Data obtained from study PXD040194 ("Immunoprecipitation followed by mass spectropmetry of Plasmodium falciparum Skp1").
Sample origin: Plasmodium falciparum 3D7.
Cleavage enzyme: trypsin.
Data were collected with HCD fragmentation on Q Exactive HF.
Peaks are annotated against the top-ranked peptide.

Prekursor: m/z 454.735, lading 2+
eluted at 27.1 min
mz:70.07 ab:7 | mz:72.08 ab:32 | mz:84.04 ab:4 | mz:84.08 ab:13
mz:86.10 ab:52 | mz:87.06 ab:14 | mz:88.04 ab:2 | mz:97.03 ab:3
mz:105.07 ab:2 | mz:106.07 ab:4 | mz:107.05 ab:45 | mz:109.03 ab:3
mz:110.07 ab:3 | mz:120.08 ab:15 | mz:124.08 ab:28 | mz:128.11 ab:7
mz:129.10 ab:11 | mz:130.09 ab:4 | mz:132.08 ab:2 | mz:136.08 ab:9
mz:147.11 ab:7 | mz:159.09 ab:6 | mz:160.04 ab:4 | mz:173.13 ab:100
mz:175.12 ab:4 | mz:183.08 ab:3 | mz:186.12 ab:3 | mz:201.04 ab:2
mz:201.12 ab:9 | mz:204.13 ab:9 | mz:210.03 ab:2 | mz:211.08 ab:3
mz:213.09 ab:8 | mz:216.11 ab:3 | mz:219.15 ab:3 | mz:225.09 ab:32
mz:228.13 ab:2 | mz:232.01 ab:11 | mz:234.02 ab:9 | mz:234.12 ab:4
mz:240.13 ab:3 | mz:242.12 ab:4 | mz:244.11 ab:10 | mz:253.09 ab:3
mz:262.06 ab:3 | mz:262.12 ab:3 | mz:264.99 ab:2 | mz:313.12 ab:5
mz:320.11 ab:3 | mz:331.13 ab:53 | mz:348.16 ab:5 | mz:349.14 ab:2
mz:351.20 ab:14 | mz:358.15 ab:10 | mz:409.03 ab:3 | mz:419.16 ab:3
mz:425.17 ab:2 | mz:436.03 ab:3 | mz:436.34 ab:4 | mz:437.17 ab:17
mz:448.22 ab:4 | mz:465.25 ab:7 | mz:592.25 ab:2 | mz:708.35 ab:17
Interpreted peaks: {"173.13": "a2", "86.10": "Imm-L/I", "708.35": "y6", "120.08": "Imm-F", "351.20": "y3", "87.06": "Imm-N", "84.08": "Imm-K-NH3", "129.10": "y1-H2O", "358.15": "internal GWN", "201.12": "b2", "204.13": "y2", "465.25": "y4", "147.11": "y1", "159.09": "Imm-W", "448.22": "y4-NH3", "130.09": "y1-NH3", "240.13": "b3-H2O", "186.12": "y2-H2O"}
Plausible peptides:
1. SIGWNFGK - firm
Mods: none; Calculated monoisotopic mass: 907.4552 Da; Share of listed intensity explained: 45%; Bonds covered: 5 of 7; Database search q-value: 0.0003; Measured neutral mass: 907.455 Da; Order not fixed by the main ion series: S1-I2, G3-W4